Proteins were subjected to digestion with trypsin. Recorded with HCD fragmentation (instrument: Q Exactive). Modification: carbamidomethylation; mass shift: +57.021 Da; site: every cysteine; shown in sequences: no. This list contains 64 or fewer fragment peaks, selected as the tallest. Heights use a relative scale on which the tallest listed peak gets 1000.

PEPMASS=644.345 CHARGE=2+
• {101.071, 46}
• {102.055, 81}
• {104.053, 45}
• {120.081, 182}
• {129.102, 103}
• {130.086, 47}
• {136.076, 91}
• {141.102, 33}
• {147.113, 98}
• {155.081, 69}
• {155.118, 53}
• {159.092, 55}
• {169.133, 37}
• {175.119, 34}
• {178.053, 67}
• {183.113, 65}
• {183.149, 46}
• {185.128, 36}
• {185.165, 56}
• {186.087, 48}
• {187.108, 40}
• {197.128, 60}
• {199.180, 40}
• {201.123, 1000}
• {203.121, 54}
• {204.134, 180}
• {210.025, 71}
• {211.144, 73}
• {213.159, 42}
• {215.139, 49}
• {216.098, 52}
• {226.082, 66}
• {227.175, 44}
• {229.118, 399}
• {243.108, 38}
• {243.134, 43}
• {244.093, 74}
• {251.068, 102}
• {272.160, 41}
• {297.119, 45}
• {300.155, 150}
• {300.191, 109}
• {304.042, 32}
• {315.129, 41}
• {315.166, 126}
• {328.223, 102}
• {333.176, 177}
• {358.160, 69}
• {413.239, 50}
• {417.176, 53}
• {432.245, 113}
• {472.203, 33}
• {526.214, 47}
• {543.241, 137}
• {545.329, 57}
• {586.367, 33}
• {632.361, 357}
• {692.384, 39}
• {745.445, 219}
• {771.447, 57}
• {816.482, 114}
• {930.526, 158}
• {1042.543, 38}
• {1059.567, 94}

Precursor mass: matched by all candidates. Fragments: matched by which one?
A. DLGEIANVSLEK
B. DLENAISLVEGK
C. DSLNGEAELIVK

The answer is B. Tally of matched b and y ions: 3 for A, 14 for B and 1 for C.

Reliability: 0.99
Explained peaks:
mz,ion
201.123,a2
229.118,b2
632.361,y6
745.445,y7
204.134,y2
333.176,y3
930.526,y9
543.241,b5
315.166,y3-H2O
816.482,y8
432.245,y4
300.191,internal SLV
129.102,y1-H2O
147.113,y1
1059.567,y10
102.055,imm E
244.093,internal EN
358.160,b3
226.082,internal EN-H2O
545.329,y5
185.165,internal LV-CO
216.098,internal EN-CO
215.139,internal LE-CO
186.087,internal NA
526.214,b5-NH3
130.086,y1-NH3
297.119,internal ENA-H2O
243.134,internal LE
213.159,internal LV
315.129,internal ENA
272.160,internal AIS
187.108,y2-NH3
1042.543,y10-NH3
185.128,internal AI
472.203,b4